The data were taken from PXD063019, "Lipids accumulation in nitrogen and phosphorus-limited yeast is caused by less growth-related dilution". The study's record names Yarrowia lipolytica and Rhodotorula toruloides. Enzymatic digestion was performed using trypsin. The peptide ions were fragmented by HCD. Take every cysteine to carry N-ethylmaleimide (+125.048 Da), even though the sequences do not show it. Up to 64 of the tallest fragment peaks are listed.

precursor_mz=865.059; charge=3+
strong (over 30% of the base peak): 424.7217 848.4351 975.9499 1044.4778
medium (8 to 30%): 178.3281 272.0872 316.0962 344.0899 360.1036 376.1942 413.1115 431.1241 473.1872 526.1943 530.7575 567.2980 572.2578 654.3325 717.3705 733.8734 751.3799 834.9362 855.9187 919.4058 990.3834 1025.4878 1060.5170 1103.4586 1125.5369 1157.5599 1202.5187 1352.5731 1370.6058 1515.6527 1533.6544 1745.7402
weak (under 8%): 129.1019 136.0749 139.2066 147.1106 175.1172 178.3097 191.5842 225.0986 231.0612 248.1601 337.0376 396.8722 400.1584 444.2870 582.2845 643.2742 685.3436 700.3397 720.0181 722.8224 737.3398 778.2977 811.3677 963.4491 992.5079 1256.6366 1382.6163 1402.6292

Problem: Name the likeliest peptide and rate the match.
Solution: DCSLVLSESHSSYPDPPSPASHR (near certain)

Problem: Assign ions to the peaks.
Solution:
m/z 175.1172: y1
m/z 567.2980: y5
m/z 654.3325: y6
m/z 751.3799: y7
m/z 376.1942: y7^2
m/z 848.4351: y8
m/z 424.7217: y8^2
m/z 963.4491: y9
m/z 1060.5170: y10
m/z 530.7575: y10^2
m/z 811.3677: y15^2
m/z 919.4058: y17^2
m/z 975.9499: y18^2
m/z 1025.4878: y19^2
m/z 1125.5369: y21^2
m/z 344.0899: b2
m/z 431.1241: b3
m/z 643.2742: b5
m/z 1370.6058: b12
m/z 1533.6544: b13
m/z 1745.7402: b15
m/z 413.1115: b3-18
m/z 526.1943: b4-18
m/z 1352.5731: b12-18
m/z 1515.6527: b13-18
m/z 316.0962: a2
m/z 225.0986: SH internal
m/z 136.0749: imm Y

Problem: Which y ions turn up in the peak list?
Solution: y1, y5, y6, y7, y8, y9, y10, y15, y17, y18, y19 and y21.

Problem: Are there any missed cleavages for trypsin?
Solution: Zero.